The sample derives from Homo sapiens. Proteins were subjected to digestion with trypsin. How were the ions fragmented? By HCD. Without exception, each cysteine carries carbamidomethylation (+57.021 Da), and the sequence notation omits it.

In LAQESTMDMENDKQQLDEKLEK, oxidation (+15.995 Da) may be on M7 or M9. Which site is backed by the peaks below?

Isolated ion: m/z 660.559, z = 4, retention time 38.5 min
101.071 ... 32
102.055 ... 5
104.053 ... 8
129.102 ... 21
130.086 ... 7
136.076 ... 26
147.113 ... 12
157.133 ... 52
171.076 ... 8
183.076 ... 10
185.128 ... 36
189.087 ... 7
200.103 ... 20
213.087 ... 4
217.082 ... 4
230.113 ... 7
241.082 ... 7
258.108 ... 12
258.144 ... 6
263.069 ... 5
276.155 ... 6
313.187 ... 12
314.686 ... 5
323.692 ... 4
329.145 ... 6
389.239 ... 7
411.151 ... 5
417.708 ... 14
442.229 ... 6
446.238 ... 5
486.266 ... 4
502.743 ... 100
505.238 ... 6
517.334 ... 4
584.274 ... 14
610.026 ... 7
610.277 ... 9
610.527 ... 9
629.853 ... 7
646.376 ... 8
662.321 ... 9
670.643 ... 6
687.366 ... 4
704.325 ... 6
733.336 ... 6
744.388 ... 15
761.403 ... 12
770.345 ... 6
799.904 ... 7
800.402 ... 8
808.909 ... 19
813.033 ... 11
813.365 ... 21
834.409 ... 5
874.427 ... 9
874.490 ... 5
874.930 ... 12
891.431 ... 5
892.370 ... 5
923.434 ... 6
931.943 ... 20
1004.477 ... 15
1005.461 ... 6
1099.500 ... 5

For y14²⁺ at 874.427, b8 at 892.370 and y15²⁺ at 931.943, M7 gives a match and placement on M9 gives none. It sits on M7: LAQESTM[+15.9949]DMENDKQQLDEKLEK.

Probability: 99%
Peak identities:
147.113	y1
276.155	y2
389.239	y3
517.334	y4
646.376	y5
323.692	y5²⁺
761.403	y6
874.490	y7
629.853	y10²⁺
687.366	y11²⁺
744.388	y12²⁺
808.909	y13²⁺
874.427	y14²⁺
931.943	y15²⁺
1005.461	y16²⁺
670.643	y16³⁺
704.325	y17³⁺
1099.500	y18²⁺
733.336	y18³⁺
185.128	b2
313.187	b3
442.229	b4
892.370	b8
129.102	y1-H2O
130.086	y1-NH3
258.144	y2-H2O
314.686	y5-H2O²⁺
799.904	y13-H2O²⁺
800.402	y13-NH3²⁺
923.434	y15-NH3²⁺
157.133	a2
171.076	int ST-H2O
189.087	int ST
200.103	int AQ
217.082	int ES
230.113	int QE-CO
258.108	int QE
263.069	int M[+15.9949]D
329.145	int AQE
101.071	imm(Q)
102.055	imm(E)
104.053	imm(M)
874.930	y14²⁺ iso1